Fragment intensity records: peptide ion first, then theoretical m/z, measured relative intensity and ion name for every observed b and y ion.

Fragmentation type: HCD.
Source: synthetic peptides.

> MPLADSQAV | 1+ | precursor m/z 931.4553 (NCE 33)
118.086	4	y1+
189.123	1	y2+
229.101	23	b2+
317.182	3	y3+
342.185	100	b3+
404.214	4	y4+
413.222	41	b4+
528.249	56	b5+
590.278	2	y6+
615.281	16	b6+
703.362	1	y7+
743.339	19	b7+
800.415	9	y8+
814.376	10	b8+

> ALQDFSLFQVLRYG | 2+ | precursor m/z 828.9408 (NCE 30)
185.128	35	b2+
313.187	16	b3+
428.214	31	b4+
575.282	13	b5+
662.314	12	b6+
775.398	7	b7+
882.483	84	y7+
995.567	51	y8+
1082.599	100	y9+
1229.668	45	y10+
1344.695	66	y11+
1472.753	16	y12+

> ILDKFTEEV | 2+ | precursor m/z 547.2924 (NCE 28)
118.086	41	y1+
227.175	36	b2+
247.129	7	y2+
342.202	7	b3+
376.171	3	y3+
424.232	3	b7++
470.297	5	b4+
488.753	3	b8++
617.366	8	b5+
624.288	5	y5+
718.413	10	b6+
752.383	7	y6+
847.456	33	b7+
867.409	100	y7+
976.499	38	b8+
980.494	56	y8+

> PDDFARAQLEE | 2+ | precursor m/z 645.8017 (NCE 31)
148.060	37	y1+
213.087	45	b2+
277.103	19	y2+
328.114	68	b3+
390.187	10	y3+
451.212	100	b8++
507.754	62	b9++
546.219	8	b5+
572.275	65	b10++
702.321	15	b6+
745.384	22	y6+
773.358	6	b7+
816.421	39	y7+
901.416	85	b8+
963.489	34	y8+
1014.500	55	b9+
1078.516	61	y9+
1143.543	27	b10+
1193.543	78	y10+

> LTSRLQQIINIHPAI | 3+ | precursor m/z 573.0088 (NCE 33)
132.102	100	y1+
203.139	9	y2+
215.139	25	b2+
300.192	66	y3+
350.211	9	b6++
414.240	31	b7++
437.251	20	y4+
458.272	7	b4+
470.782	8	b8++
550.335	8	y5+
571.356	6	b5+
664.378	35	y6+
699.415	28	b6+
751.944	34	y13++
777.462	38	y7+
802.468	37	y14++
827.473	74	b7+
890.546	9	y8+
940.557	22	b8+
1018.604	2	y9+
1167.684	6	b10+

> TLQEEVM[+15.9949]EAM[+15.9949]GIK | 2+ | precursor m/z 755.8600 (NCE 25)
147.113	50	y1+
215.139	44	b2+
260.197	3	y2+
317.218	22	y3+
343.198	34	b3+
406.188	1	y7++
455.722	5	y8++
464.254	16	y4+
472.240	22	b4+
520.244	2	y9++
535.291	20	y5+
584.765	1	y10++
601.283	20	b5+
648.794	100	y11++
664.333	30	y6+
700.351	12	b6+
705.336	9	y12++
811.369	62	y7+
847.387	3	b7+
910.437	44	y8+
976.429	3	b8+
1039.480	42	y9+
1047.466	5	b9+
1168.522	63	y10+
1194.502	4	b10+
1251.523	4	b11+
1296.581	27	y11+
1364.607	13	b12+

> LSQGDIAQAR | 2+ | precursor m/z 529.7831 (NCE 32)
175.119	6	y1+
201.123	15	b2+
246.156	11	y2+
374.215	17	y3+
386.203	2	b4+
429.725	7	y8++
445.252	50	y4+
473.241	6	y9++
501.230	3	b5+
558.336	34	y5+
673.363	19	y6+
730.384	100	y7+
858.443	32	y8+
945.475	29	y9+

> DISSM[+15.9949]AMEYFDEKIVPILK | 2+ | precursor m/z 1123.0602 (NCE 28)
147.113	4	y1+
229.118	3	b2+
260.197	13	y2+
403.182	3	b4+
470.334	100	y4+
550.218	2	b5+
569.402	16	y5+
621.255	9	b6+
682.486	5	y6+
752.295	7	b7+
810.581	6	y7+
881.338	8	b8+
921.973	8	y15++
939.624	14	y8+
965.489	7	y16++
1009.005	29	y17++
1044.401	7	b9+
1054.651	11	y9+
1065.547	3	y18++
1201.719	14	y10+
1364.782	16	y11+
1493.825	11	y12+
1624.865	7	y13+
1676.718	2	b14+
1775.787	8	b15+

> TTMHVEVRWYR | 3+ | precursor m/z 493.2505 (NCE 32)
175.119	7	y1+
203.103	14	b2+
338.182	2	y2+
390.219	41	y5++
454.741	10	y6++
471.202	2	b4+
504.275	45	y7++
524.262	5	y3+
570.270	2	b5+
572.804	95	y8++
638.324	100	y9++
688.848	22	y10++
699.313	2	b6+
779.431	3	y5+
908.474	1	y6+
1007.542	1	y7+

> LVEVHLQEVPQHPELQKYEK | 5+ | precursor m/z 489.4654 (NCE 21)
147.113	3	y1+
213.160	49	b2+
342.202	3	b3+
345.522	1	y8+++
404.732	4	y6++
439.219	3	y3+
466.245	30	y11+++
470.589	6	b12+++
474.761	1	b8++
499.268	10	y12+++
517.779	19	y8++
567.314	1	y4+
578.330	3	b5+
584.969	3	y14+++
586.309	10	y9++
622.663	3	y15+++
650.338	3	y10++
668.350	7	y16+++
698.865	100	y11++
701.372	19	y17+++
744.387	12	y18+++
748.399	4	y12++
812.920	4	y13++
818.428	1	b14++
1034.552	1	y8+

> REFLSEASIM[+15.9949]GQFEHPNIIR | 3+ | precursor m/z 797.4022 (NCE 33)
175.119	26	y1+
286.151	3	b2+
288.203	9	y2+
375.224	15	y6++
401.287	2	y3+
439.746	2	y7++
460.727	3	b8++
513.280	9	y8++
515.330	3	y4+
517.269	3	b9++
546.303	8	b4+
590.787	5	b10++
605.820	5	y10++
612.383	100	y5+
633.336	11	b5+
679.338	8	y11++
749.442	40	y6+
762.378	18	b6+
779.396	9	y13++
833.415	20	b7+
878.484	25	y7+
889.912	5	b15++
920.447	40	b8+
1025.553	32	y8+
1033.531	31	b9+
1153.611	5	y9+
1180.567	8	b10+
1210.633	20	y10+

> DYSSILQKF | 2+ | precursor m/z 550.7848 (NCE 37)
166.086	22	y1+
279.098	69	b2+
294.181	100	y2+
324.708	1	y5++
366.130	14	b3+
422.240	26	y3+
453.162	2	b4+
493.271	2	y8++
535.324	35	y4+
566.246	2	b5+
648.408	10	y5+
735.440	15	y6+
822.472	35	y7+

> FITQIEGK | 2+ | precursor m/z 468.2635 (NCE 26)
204.134	7	y2+
261.160	15	b2+
333.177	6	y3+
338.187	3	y6++
362.207	2	b3+
446.261	10	y4+
574.320	6	y5+
675.367	100	y6+
788.451	9	y7+

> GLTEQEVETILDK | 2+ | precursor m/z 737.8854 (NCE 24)
147.113	17	y1+
171.113	42	b2+
262.140	55	y2+
272.160	53	b3+
375.224	79	y3+
401.203	22	b4+
409.237	1	y7++
488.308	26	y4+
529.262	15	b5+
537.787	34	y9++
589.356	47	y5+
602.309	10	y10++
652.833	82	y11++
658.304	22	b6+
709.375	4	y12++
718.398	83	y6+
757.373	17	b7+
817.467	85	y7+
886.415	9	b8+
946.509	99	y8+
987.463	6	b9+
1074.568	100	y9+
1100.547	6	b10+
1203.610	44	y10+
1213.631	3	b11+
1304.658	29	y11+
1328.658	2	b12+